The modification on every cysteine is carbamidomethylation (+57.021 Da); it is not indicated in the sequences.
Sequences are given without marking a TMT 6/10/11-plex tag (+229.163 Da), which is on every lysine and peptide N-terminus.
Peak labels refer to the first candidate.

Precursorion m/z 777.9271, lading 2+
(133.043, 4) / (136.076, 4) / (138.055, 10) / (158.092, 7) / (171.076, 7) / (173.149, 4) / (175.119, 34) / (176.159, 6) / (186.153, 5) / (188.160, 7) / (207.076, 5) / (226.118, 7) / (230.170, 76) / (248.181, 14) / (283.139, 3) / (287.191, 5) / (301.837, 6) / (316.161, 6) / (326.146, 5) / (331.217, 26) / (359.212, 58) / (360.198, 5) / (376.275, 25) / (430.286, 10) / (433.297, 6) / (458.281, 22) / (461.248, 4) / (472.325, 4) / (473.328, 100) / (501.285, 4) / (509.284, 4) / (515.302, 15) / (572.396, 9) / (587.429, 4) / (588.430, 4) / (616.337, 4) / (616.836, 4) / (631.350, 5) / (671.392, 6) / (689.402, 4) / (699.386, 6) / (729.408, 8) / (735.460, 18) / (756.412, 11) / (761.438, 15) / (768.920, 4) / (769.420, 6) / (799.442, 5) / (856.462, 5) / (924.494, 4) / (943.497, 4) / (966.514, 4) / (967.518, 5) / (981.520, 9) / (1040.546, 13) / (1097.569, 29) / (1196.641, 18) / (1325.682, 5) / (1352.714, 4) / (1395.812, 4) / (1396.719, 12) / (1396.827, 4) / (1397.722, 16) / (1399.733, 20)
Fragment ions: 230.170 [cleaved tag], 359.212 [b1], 175.119 [y1], 1097.569 [y12], 331.217 [a1], 458.281 [b2], 1196.641 [y13], 515.302 [b3], 1040.546 [y11], 756.412 [b6], 430.286 [a2], 981.520 [b9], 158.092 [y1-NH3], 226.118 [internal GPA], 671.392 [a5], 699.386 [b5], 769.420 [precursor-H2O^2 13C], 360.198 [y3], 799.442 [y8], 856.462 [y9], 631.350 [y6], 461.248 [y4], 768.920 [precursor-H2O^2], 943.497 [y10], 924.494 [b8], 283.139 [internal GPAG]
Best hit: EVGPSGPAGLTGQR
P(correct): 99%
Elemental formula: C63[13C]4H112N19[15N]O22 | Precursor mass error: +2.0 ppm | Matched intensity: 51% | Bond coverage: 11 of 13 | Measured neutral mass: 1553.840 Da | Termini: one end was not made by the enzyme | Residues the ladder does not order: P7-A8, G12-Q13

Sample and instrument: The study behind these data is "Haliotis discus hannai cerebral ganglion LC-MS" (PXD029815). The specimen is from Haliotis discus hannai. Sample details: run type: fraction series; material: cerebral ganglion; time of day: 00:00 (group D) and 12:00 (group L) mixed in TMT set. The peptides result from digestion with trypsin. Tandem mass spectra were obtained on LTQ FT by means of HCD fragmentation.